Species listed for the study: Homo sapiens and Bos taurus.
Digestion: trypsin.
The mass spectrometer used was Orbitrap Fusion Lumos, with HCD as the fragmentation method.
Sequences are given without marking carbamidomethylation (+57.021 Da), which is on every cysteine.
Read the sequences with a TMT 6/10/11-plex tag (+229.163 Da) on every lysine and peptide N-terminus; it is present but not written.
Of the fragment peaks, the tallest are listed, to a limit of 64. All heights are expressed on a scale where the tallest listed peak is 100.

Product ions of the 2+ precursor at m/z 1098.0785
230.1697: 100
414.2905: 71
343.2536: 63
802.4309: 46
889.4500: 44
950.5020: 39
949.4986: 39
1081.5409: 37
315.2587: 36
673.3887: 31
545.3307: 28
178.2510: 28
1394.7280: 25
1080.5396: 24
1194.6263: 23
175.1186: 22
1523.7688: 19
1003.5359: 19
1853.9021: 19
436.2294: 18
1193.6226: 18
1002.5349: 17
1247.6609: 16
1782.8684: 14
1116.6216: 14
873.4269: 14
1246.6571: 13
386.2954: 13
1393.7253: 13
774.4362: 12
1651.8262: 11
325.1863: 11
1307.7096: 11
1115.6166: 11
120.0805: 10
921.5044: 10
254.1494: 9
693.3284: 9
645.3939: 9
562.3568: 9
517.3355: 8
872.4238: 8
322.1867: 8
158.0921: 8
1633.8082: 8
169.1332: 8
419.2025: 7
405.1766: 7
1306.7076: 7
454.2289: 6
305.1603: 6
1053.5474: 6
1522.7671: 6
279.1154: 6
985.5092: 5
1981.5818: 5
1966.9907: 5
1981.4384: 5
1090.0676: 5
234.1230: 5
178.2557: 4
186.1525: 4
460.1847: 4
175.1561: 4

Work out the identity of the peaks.
175.1186 -> y(1)+, 322.1867 -> y(2)+, 436.2294 -> y(3)+, 693.3284 -> y(6)+, 889.4500 -> y(8)+, 1002.5349 -> y(9)+, 1115.6166 -> y(10)+, 1246.6571 -> y(11)+, 1393.7253 -> y(12)+, 1522.7671 -> y(13)+, 343.2536 -> b(1)+, 414.2905 -> b(2)+, 545.3307 -> b(3)+, 673.3887 -> b(4)+, 802.4309 -> b(5)+, 949.4986 -> b(6)+, 1080.5396 -> b(7)+, 1193.6226 -> b(8)+, 1306.7076 -> b(9)+, 158.0921 -> y(1)-NH3+, 305.1603 -> y(2)-NH3+, 419.2025 -> y(3)-NH3+, 872.4238 -> y(8)-NH3+, 985.5092 -> y(9)-NH3+, 1633.8082 -> y(14)-NH3+, 315.2587 -> a(1)+, 386.2954 -> a(2)+, 517.3355 -> a(3)+, 645.3939 -> a(4)+, 774.4362 -> a(5)+, 921.5044 -> a(6)+, 254.1494 -> int(PVG), 279.1154 -> int(FM), 325.1863 -> int(PVGA), 405.1766 -> int(QEF), 454.2289 -> int(PVGAE), 460.1847 -> int(AMQE), 120.0805 -> F immonium, 230.1697 -> intact tag, 950.5020 -> b(6)+ isotope, 1003.5359 -> y(9)+ isotope, 1116.6216 -> y(10)+ isotope, 1194.6263 -> b(8)+ isotope, 1247.6609 -> y(11)+ isotope

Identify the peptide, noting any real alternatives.
LAMQEFMILPVGAENFR, probability 0.99

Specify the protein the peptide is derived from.
Alpha-enolase (ENO1, Q9XSJ4, Bos taurus), residues 163 to 179.

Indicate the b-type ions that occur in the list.
b1, b2, b3, b4, b5, b6, b7, b8 and b9.

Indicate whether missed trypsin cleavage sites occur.
No missed sites.